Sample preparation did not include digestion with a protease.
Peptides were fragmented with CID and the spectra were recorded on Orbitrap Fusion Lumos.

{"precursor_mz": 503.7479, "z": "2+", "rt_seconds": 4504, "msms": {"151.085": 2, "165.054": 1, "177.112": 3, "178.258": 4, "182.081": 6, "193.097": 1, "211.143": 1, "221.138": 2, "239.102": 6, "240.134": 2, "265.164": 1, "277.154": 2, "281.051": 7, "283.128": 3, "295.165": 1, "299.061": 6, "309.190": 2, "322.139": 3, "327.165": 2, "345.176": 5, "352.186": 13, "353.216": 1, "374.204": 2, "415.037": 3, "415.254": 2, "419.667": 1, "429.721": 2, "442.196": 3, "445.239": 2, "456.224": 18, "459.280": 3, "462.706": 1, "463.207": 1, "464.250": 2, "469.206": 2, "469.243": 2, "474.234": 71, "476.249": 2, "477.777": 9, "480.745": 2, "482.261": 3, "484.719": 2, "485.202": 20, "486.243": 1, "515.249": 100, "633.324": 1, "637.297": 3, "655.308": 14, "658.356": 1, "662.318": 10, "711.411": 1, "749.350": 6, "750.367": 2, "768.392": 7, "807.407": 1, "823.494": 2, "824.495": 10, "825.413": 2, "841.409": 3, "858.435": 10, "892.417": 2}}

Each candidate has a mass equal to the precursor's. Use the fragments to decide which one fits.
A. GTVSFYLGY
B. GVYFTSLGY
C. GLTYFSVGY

The answer is A.

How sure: firm, 99%
Marked peaks:
y1 182.081
y2 239.102
b3-H2O 240.134
internal YL 277.154
b4-H2O 327.165
b4 345.176
y3 352.186
b5-H2O 474.234
y4 515.249
b6-H2O 637.297
b6 655.308
y5 662.318
y6 749.350
b7 768.392
b8-H2O 807.407
b8 825.413